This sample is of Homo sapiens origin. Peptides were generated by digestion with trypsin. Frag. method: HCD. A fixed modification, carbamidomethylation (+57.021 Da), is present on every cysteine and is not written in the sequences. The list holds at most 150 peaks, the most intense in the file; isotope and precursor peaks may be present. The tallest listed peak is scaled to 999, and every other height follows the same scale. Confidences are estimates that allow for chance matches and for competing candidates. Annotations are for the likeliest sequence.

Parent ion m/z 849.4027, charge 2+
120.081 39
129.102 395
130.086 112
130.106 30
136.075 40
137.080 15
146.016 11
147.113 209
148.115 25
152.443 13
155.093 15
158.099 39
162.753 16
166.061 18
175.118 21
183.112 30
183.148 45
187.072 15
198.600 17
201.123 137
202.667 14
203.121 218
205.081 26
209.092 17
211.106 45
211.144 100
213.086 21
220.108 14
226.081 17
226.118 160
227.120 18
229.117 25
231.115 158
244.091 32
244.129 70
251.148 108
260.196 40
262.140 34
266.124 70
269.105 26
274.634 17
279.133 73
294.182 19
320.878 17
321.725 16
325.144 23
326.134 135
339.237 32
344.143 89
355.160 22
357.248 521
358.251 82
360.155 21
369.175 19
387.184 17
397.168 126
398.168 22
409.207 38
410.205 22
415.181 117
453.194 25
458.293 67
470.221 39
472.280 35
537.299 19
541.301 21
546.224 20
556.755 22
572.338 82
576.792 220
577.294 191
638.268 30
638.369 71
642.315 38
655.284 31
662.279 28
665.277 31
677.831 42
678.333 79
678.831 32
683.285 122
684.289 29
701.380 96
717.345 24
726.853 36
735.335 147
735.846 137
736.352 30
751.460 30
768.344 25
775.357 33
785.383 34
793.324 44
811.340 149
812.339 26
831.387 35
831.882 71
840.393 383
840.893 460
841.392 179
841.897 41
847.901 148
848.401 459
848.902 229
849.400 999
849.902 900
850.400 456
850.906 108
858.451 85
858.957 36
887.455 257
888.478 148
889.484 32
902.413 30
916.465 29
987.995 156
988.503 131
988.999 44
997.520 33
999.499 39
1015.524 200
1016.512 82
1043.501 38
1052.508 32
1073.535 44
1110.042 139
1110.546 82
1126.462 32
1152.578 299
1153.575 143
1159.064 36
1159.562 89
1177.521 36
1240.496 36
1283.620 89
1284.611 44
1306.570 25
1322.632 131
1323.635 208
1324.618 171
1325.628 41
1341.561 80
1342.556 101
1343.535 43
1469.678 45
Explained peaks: 147.113 [y1 +K] | 260.196 [y2 +L] | 357.248 [y3 +P] | 458.293 [y4 +T] | 572.338 [y5 +N] | 701.380 [y6 +E] | 887.455 [y7 +W] | 1015.524 [y8 +Q] | 1152.578 [y9 +H] | 576.792 [y9++] | 1283.620 [y10 +M] | 642.315 [y10++] | 677.831 [y11++ +A] | 1469.678 [y12 +D] | 735.335 [y12++] | 229.117 [b2 +EV] | 344.143 [b3 +D] | 415.181 [b4 +A] | 546.224 [b5 +M] | 683.285 [b6 +H] | 811.340 [b7 +Q] | 1126.462 [b9 +WE] | 1240.496 [b10 +N] | 1341.561 [b11 +T] | 129.102 [y1-H2O] | 130.086 [y1-NH3] | 339.237 [y3-H2O] | 997.520 [y8-H2O] | 211.106 [b2-H2O] | 326.134 [b3-H2O] | 397.168 [b4-H2O] | 665.277 [b6-H2O] | 793.324 [b7-H2O] | 662.279 [b11-H2O++] | 201.123 [a2] | 387.184 [a4] | 655.284 [a6] | 840.393 [prec-H2O++] | 840.893 [prec-NH3++] | 849.400 [prec++] | 183.148 [internal PL-CO] | 187.072 [internal DA] | 211.144 [internal PL] | 226.081 [internal EN-H2O] | 244.091 [internal EN] | 266.124 [internal HQ] | 269.105 [internal MH] | 130.106 [y1-H2O isotope] | 148.115 [y1 isotope] | 358.251 [y3 isotope] | 398.168 [b4-H2O isotope] | 577.294 [y9++ isotope] | 684.289 [b6 isotope] | 812.339 [b7 isotope] | 841.392 [prec-NH3++ isotope] | 841.897 [prec-NH3++ 2nd isotope] | 849.902 [prec++ isotope] | 850.400 [prec++ 2nd isotope] | 850.906 [prec++ 3rd isotope] | 1153.575 [y9 isotope] | 1342.556 [b11 isotope]
ID: EVDAMHQWENTPLK (99%)
PTMs: none
Formula: C74H112N20O24S
Theoretical neutral mass: 1696.7879 Da
Backbone bonds with an ion: 12 of 13
Protein match: CASP8-associated protein 2 (CASP8AP2, Q9UKL3)
Neutral mass: 1696.791 Da